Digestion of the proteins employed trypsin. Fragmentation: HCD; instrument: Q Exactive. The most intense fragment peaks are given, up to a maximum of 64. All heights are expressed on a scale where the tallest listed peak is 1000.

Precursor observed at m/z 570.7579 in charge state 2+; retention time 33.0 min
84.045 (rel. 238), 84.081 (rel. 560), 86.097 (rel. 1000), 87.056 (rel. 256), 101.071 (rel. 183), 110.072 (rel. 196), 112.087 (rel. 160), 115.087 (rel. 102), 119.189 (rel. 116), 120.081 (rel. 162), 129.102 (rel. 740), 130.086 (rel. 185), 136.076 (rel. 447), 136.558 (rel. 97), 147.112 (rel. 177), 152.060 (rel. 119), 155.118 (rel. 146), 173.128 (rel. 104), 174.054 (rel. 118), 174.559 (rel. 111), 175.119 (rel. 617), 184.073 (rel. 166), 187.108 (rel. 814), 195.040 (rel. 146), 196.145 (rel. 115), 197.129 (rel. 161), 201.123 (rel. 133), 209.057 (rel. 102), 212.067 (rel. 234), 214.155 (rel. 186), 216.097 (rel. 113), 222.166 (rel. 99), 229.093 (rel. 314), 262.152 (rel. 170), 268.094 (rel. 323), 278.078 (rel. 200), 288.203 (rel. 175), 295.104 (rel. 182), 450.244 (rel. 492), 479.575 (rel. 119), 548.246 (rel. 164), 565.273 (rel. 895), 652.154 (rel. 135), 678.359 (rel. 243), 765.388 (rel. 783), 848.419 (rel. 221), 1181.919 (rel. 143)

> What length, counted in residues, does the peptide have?
It has 9 residues.

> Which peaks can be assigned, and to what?
y1 +R: 175.119
y3 +QF: 450.244
y4 +D: 565.273
y5 +I: 678.359
y6 +S: 765.388
b2 +NN: 229.093
y4-NH3: 548.246
b2-NH3: 212.067
a1: 87.056
int. SI-CO: 173.128
int. SI: 201.123
immonium Q-NH3: 84.045
immonium L/I: 86.097
immonium Q: 101.071
immonium R-NH3: 112.087
immonium F: 120.081

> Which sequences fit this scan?
NNM[Oxidation]SIDQFR
Assignment confidence: 0.99

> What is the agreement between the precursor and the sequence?
The deviation from the calculated m/z of 570.7588 is -1.5 ppm.